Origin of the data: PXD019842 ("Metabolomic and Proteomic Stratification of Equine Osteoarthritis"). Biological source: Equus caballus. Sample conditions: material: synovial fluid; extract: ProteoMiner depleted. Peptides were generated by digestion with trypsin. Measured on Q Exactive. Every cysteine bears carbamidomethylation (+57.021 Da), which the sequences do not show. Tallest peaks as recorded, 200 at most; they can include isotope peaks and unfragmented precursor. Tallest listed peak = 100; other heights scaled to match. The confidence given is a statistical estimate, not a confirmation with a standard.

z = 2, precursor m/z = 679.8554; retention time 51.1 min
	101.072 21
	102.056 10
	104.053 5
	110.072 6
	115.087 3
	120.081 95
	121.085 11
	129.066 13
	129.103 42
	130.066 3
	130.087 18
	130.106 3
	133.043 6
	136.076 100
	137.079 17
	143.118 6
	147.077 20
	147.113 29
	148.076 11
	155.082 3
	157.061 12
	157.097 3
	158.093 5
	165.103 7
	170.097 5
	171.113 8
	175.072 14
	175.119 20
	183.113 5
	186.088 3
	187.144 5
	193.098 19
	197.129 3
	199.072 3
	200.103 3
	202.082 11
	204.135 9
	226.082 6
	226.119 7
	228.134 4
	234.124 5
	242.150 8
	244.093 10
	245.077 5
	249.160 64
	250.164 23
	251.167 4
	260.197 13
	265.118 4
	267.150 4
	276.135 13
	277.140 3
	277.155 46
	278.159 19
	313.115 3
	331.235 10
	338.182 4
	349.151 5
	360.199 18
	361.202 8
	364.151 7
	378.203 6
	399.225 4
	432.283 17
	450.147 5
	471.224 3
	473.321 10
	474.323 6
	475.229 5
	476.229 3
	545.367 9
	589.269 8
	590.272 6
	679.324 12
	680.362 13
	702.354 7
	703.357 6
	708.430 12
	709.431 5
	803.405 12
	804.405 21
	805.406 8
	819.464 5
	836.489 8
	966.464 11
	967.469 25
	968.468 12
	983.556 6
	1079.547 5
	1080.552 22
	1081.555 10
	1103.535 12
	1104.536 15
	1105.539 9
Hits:
1) SSSNFQYITALK | 99%
Molecular formula: C61H95N15O20
Error: +6.2 ppm
Matched intensity: 58%
Bonds covered: 9 of 11
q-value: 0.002
From protein: Fibrinogen beta chain (FGB, F6PH38)
Residues: 145-156
Cleavage: one end was not made by the enzyme
Residues whose order the peaks leave open: S3-N4
Annotated peaks: 101.072 is Imm-Q | 120.081 is Imm-F | 121.085 is Imm-F iso1 | 129.103 is y1-18 | 130.087 is y1-17 | 130.106 is y1-18 iso1 | 136.076 is Imm-Y | 137.079 is Imm-Y iso1 | 147.077 is a2 | 147.113 is y1 | 157.061 is b2-18 | 175.072 is b2 | 202.082 is internal SN | 244.093 is b3-18 | 249.160 is internal YI-28 | 250.164 is internal YI-28 iso1 | 251.167 is internal YI-28 iso2 | 260.197 is y2 | 276.135 is internal FQ | 277.140 is internal FQ iso1 | 277.155 is internal YI | 278.159 is internal YI iso1 | 331.235 is y3 | 349.151 is internal SNF | 378.203 is internal YIT | 432.283 is y4 | 545.367 is y5 | 708.430 is y6 | 709.431 is y6 iso1 | 819.464 is y7-17 | 836.489 is y7 | 983.556 is y8